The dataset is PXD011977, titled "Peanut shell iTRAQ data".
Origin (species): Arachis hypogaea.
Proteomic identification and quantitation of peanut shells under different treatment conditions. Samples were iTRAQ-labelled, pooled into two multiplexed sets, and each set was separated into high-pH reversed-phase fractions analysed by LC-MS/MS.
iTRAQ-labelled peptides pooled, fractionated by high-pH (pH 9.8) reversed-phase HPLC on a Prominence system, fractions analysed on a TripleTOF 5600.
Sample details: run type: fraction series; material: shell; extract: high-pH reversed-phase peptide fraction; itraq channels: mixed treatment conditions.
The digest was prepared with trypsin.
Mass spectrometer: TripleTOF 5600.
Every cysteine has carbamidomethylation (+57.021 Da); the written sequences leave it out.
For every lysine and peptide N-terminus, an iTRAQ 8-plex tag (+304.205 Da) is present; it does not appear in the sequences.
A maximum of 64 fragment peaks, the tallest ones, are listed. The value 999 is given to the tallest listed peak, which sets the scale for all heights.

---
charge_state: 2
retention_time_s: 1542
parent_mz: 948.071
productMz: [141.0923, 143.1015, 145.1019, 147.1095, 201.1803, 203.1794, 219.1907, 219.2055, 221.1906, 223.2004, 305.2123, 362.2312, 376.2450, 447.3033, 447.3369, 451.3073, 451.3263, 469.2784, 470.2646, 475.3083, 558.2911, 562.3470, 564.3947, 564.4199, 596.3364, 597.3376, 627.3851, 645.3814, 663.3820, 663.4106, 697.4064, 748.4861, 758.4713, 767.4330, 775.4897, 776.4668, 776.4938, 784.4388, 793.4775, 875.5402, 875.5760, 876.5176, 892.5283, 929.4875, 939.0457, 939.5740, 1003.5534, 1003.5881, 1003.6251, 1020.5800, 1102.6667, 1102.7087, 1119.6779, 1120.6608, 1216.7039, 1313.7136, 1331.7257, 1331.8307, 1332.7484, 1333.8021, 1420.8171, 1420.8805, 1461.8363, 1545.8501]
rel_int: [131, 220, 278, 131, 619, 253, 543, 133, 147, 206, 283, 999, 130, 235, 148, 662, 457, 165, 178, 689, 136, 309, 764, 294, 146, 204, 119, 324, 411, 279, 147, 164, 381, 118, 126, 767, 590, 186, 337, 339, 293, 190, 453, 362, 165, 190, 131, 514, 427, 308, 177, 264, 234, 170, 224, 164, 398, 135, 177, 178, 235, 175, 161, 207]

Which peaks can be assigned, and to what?
451.3263 y1, 564.3947 y2, 793.4775 y4, 892.5283 y5, 1020.5800 y6, 1119.6779 y7, 1333.8021 y9, 1420.8171 y10, 362.2312 b1, 475.3083 b2, 562.3470 b3, 663.4106 b4, 776.4938 b5, 875.5402 b6, 1003.6251 b7, 1102.6667 b8, 1216.7039 b9, 1331.7257 b10, 1003.5881 y6-NH3, 645.3814 b4-H2O, 758.4713 b5-H2O, 1313.7136 b10-H2O, 748.4861 a5, 939.0457 precursor-H2O²⁺, 939.5740 precursor-NH3²⁺, 305.2123 whole tag

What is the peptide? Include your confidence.
GISTIVQVNDLK, 99%

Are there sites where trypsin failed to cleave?
The peptide contains none.

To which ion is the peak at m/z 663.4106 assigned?
m/z 663.4106 corresponds to b4, i.e. the first 4 residues (GIST), charge 1+.

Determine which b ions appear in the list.
b1, b2, b3, b4, b5, b6, b7, b8, b9 and b10.

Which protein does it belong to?
Patellin-3 (Ahy_B03g067309, A0A445A6E4), residues 415 to 426 (other genes whose proteins hold it: 3).